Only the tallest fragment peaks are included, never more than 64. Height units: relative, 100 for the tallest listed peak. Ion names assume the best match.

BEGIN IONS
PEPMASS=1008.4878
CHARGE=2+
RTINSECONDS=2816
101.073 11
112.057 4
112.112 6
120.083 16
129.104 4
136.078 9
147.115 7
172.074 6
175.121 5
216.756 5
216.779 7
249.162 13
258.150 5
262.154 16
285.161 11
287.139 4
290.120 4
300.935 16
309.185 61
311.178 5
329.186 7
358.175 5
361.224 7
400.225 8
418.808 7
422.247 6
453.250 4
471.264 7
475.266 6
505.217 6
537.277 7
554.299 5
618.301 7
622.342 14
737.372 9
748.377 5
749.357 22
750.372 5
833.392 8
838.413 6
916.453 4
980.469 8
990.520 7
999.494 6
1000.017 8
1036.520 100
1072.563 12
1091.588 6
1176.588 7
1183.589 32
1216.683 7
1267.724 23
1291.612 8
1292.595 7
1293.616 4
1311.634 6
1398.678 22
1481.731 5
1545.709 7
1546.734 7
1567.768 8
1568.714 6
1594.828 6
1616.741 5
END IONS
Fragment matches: y1 at 175.121, y2 at 262.154, y3 at 361.224, y4 at 475.266, y5 at 622.342, y6 at 737.372, y7 at 838.413, y9 at 1036.520, y10 at 1183.589, y11 at 1311.634, y12 at 1398.678, y13 at 1545.709, y14 at 1616.741, b3 at 329.186, b4 at 400.225, b5 at 471.264, b6 at 618.301, b8 at 833.392, b9 at 980.469, y11-H2O at 1293.616, b3-H2O at 311.178, b5-H2O at 453.250, b6-CH4SO at 554.299, parent-H2O 2+ at 999.494, int. SQA at 287.139, int. AAM(+15.99) at 290.120, int. SQAA at 358.175, imm Q at 101.073, imm F at 120.083
Call: LSQAAM(+15.99)SQFPTTDFNVSR
Certainty: 0.99
Mods: oxidation on M6 | Chemical formula: C86H134N24O30S | Mass error: +9.5 ppm | Cleavages seen: 14 of 17 | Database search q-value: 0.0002 | Species: Carnobacterium maltaromaticum | Observed mass: 2014.961 Da | Stretches of unproven order: L1-Q3, P10-T11

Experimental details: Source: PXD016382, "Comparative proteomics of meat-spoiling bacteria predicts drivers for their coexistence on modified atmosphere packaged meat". Recorded for this sample: material: bacterial cells; medium: meat simulation medium; time: exponential growth phase. Peptides were produced with trypsin as the protease. Run on Q Exactive HF-X, fragmented with HCD.